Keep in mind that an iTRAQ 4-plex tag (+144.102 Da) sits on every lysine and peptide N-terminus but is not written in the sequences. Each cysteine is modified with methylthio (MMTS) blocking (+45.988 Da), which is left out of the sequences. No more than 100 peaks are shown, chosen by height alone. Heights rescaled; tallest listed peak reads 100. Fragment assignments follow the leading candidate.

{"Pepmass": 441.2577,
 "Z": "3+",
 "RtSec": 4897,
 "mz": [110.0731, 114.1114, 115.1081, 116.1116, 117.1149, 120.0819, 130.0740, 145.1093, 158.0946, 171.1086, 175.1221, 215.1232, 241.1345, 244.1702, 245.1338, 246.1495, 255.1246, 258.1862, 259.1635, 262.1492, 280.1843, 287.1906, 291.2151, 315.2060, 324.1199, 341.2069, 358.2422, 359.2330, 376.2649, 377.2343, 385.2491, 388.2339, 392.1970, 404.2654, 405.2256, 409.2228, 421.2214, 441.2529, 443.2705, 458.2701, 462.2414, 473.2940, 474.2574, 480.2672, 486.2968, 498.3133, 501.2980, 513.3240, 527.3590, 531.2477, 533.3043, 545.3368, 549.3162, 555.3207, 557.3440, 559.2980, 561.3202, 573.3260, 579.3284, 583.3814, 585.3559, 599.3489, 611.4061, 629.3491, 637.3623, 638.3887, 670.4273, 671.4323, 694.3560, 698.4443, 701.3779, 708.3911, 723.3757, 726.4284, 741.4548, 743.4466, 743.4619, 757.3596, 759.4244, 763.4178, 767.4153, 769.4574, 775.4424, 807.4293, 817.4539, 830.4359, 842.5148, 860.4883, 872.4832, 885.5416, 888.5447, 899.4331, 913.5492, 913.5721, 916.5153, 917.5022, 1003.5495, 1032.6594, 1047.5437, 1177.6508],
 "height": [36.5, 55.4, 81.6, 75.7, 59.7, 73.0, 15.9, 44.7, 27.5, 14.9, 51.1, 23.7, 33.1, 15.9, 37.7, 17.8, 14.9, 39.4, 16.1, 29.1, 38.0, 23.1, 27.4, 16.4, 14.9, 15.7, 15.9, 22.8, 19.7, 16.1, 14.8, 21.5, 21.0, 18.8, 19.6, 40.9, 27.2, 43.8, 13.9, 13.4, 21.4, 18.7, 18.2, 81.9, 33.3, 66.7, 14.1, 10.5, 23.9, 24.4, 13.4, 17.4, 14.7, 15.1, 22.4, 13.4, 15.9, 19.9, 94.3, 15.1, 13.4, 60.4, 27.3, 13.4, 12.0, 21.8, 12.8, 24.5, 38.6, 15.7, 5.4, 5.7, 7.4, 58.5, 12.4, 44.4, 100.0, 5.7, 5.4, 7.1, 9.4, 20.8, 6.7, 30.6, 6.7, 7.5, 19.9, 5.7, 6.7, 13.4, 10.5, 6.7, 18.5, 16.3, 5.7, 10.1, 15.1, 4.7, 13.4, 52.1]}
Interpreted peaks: 175.1221 y1, 262.1492 y2, 409.2228 y3, 579.3284 y5, 694.3560 y6, 807.4293 y7, 359.2330 b2, 743.4466 b5, 842.5148 b6, 913.5492 b7, 158.0946 y1-NH3, 392.1970 y3-NH3, 462.2414 y4-H2O, 561.3202 y5-H2O, 1047.5437 y9-NH3, 498.3133 b3-NH3, 611.4061 b4-NH3, 726.4284 b5-NH3, 120.0819 imm. F, 145.1093 cleaved tag, 114.1114 reporter ion, 115.1081 reporter ion, 116.1116 reporter ion, 117.1149 reporter ion
Suggested sequence: LTRLDVAFSR
Reliability: 0.99
Lower-ranked matches: n/a
Mods: only the fixed ones
Chemical formula: C56[13C]3H100N17[15N]O16
Calculated monoisotopic mass: 1320.7636 Da
Share of listed intensity explained: 41%
Bonds covered: 8 of 9
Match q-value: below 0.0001
Species: Acidithiobacillus ferrooxidans
Neutral mass: 1320.751 Da

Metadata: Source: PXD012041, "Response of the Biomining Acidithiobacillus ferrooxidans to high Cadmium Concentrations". Species sampled: Acidithiobacillus ferrooxidans ATCC 53993. The study asks how the biomining acidophile Acidithiobacillus ferrooxidans ATCC 53993 copes with high cadmium concentrations. Cells grown without cadmium, cells adapted to 100 mM CdSO4 and cells given a 60 min shock in 75 mM CdSO4 were compared by iTRAQ 4-plex quantitative proteomics. The three labelled samples were pooled into one mix, which was injected three times as technical replicates. Cells washed, sonicated; proteins precipitated, reduced (TCEP), alkylated (MMTS), trypsin-digested, iTRAQ 4-plex labelled (114 control, 115 adapted 100 mM CdSO4, 116 75 mM CdSO4 shock), pooled; nanoLC C18 250 min gradient, TripleTOF 5600 IDA. Conditions of this sample: strain: ATCC 53993; material: cells; itraq mix: control (114), adapted to 100 mM CdSO4 (115), 60 min shock in 75 mM CdSO4 (116). The proteins underwent trypsin digestion. The peptides were measured on TripleTOF 5600.